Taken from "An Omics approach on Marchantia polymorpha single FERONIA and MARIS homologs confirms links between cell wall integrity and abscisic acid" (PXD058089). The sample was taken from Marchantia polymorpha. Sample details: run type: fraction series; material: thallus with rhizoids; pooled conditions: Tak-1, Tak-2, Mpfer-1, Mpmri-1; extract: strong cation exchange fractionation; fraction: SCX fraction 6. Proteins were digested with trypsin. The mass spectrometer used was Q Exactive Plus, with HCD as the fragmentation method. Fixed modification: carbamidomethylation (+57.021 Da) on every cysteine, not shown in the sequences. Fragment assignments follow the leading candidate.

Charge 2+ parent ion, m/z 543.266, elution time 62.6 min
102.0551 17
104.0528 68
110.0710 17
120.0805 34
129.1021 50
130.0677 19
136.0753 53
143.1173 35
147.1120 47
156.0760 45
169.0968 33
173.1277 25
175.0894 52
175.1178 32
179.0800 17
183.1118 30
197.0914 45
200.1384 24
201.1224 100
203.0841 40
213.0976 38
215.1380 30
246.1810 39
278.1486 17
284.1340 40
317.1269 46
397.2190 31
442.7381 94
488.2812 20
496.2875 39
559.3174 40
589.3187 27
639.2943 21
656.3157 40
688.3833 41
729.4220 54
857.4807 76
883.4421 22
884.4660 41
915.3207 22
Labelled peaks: y1 +H = 156.08; y2 +G = 213.10; y3 +A = 284.13; y4 +I = 397.22; y5 +V = 496.29; y6 +C = 656.32; y8 +NL = 883.44; b2 +MA = 203.08; b3 +N = 317.13; a2 = 175.09; immonium M = 104.05; immonium H = 110.07
Rank 1: MANLCVIAGH
P(correct): 99%
Modified residues: only the fixed ones; Bond coverage: 8 of 9; Precursor neutral mass: 1084.517 Da